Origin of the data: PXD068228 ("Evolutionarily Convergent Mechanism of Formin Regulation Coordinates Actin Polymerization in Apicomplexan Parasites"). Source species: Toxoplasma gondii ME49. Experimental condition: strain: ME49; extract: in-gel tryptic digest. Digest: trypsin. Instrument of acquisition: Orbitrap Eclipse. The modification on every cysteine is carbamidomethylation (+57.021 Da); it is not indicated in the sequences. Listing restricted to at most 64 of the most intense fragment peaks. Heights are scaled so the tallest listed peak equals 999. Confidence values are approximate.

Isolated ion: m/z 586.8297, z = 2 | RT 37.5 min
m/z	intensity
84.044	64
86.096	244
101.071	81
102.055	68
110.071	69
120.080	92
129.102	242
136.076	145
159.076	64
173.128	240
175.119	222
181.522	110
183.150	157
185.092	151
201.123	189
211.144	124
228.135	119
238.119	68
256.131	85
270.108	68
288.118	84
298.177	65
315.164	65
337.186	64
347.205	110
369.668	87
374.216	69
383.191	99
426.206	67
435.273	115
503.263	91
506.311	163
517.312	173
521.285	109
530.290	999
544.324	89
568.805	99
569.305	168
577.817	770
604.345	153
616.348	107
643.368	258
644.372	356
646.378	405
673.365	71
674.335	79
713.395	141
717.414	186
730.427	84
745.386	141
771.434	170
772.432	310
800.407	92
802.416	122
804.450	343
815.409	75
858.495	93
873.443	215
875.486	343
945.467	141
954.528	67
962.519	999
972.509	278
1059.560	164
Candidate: LPSASAPLTSTK, probability 0.99
Mods: none
Elemental formula: C51H89N13O18
Monoisotopic mass: 1171.6449 Da
Precursor error: -0.0 ppm
Share of listed intensity explained: 41%
Source protein: C-5 cytosine-specific DNA methylase superfamily protein (TGME49_243610, S8GF75)
Taxon: Toxoplasma gondii
Neutral mass: 1171.645 Da
Residues the ladder does not order: P7-K12
Ion assignments:
m/z 530.290: y11 2+
m/z 962.519: y10
m/z 646.378: y6
m/z 875.486: y9
m/z 804.450: y8
m/z 86.096: imm L/I
m/z 129.102: y1-H2O
m/z 717.414: y7
m/z 1059.560: y11
m/z 183.150: a2
m/z 185.092: int(PS)
m/z 211.144: b2
m/z 521.285: y11-H2O 2+
m/z 256.131: int(PSA)
m/z 238.119: int(PSA-H2O)
m/z 298.177: b3
m/z 159.076: int(SA)